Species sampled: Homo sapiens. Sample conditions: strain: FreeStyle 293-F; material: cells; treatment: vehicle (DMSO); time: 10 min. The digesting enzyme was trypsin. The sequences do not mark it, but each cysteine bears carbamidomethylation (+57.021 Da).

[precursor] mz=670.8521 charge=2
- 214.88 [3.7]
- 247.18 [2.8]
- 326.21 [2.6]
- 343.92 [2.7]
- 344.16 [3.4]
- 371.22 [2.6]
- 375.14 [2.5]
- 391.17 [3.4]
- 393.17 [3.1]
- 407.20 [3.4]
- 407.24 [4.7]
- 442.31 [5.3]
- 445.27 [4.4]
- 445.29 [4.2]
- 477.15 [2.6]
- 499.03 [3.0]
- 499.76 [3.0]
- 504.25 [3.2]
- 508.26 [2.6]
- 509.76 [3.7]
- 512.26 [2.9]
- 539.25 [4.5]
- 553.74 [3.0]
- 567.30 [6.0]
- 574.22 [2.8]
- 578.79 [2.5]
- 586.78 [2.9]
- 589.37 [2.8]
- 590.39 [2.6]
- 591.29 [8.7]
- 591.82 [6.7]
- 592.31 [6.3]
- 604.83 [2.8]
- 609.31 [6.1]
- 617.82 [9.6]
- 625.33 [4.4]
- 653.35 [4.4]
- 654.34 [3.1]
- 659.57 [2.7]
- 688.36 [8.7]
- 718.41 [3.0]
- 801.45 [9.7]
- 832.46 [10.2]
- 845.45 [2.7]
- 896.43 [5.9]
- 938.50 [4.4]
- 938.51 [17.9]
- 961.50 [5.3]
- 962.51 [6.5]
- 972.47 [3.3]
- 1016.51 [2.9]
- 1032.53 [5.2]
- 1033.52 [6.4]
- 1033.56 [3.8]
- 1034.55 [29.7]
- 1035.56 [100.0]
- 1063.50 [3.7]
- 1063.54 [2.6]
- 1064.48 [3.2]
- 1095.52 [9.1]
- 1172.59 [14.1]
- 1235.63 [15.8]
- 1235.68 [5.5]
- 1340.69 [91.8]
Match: SAFPHLQDAQVK
Estimated confidence: 0.99
Mods: none
Elemental formula: C60H93N17O18
Calculated monoisotopic mass: 1339.6884 Da
Precursor error: +0.9 ppm
Bond coverage: 7 of 11
Taxon: Homo sapiens
Neutral mass: 1339.690 Da
Order not shown by the fragments: S1-A2, Q7-D8, A9-Q10, V11-K12
Peaks accounted for: 445.27 [y4], 591.29 [int PHLQD], 591.82 [y10++], 653.35 [b6], 688.36 [y6], 801.45 [y7], 896.43 [b8], 938.51 [y8], 1035.56 [y9], 1095.52 [b10], 1340.69 [precursor]